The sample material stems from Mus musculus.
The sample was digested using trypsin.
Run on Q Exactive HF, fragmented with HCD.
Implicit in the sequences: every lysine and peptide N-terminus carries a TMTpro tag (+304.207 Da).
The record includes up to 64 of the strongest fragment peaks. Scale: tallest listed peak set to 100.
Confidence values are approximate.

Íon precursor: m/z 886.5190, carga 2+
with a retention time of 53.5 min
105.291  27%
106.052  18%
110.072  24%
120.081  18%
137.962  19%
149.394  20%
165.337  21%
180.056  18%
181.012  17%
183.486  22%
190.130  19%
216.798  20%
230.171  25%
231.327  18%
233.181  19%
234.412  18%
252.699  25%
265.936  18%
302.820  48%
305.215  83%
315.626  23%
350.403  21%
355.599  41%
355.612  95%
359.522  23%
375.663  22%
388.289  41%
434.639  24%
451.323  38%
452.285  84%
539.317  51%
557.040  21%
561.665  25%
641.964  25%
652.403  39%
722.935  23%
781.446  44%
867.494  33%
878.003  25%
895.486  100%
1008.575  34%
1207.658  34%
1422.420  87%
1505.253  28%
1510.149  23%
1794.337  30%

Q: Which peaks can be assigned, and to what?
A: [(895.486, "b_5"), (452.285, "b_1"), (305.215, "cleaved tag"), (539.317, "b_2"), (781.446, "b_4"), (652.403, "b_3"), (451.323, "y_1"), (1008.575, "b_6"), (867.494, "a_5"), (878.003, "prec-17^2"), (120.081, "Imm-F")]

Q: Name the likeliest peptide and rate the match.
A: FSLENLQANK
Estimated probability: 99%
Alternatives: none

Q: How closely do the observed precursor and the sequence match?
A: Computed m/z 886.5135, giving +6.2 ppm error.